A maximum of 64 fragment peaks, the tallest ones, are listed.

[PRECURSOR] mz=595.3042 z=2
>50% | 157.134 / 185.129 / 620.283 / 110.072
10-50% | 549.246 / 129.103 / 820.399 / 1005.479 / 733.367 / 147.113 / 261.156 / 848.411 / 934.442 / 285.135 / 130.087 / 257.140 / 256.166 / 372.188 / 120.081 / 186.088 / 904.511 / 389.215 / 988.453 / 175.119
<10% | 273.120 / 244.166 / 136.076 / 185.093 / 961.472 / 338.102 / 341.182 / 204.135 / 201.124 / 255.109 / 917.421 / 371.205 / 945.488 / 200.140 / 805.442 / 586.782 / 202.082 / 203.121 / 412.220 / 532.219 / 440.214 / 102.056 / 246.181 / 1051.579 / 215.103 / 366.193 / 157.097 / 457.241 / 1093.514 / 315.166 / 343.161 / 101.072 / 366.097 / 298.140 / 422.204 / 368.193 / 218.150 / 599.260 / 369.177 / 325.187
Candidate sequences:
- QLQSLC(triox)HGKK	outside chance
Precursor neutral mass: 1188.594 Da
Marked peaks:
- a(1), 101.072
- imm(H), 110.072
- y(1)-H2O, 129.103
- y(1)-NH3, 130.087
- y(1), 147.113
- b(4)-NH3, 440.214
- b(4), 457.241
- y(5), 620.283
- y(6), 733.367
- y(7), 820.399

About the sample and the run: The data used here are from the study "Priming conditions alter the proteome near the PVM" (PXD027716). Species of origin: Mus musculus. Experimental condition: strain: T. gondii ME49 expressing GFP and luciferase; material: bone marrow-derived dendritic cells; treatment: Toxoplasma gondii infection; time: 2 h post-infection. The proteins underwent trypsin digestion. Acquisition: HCD on Q Exactive HF.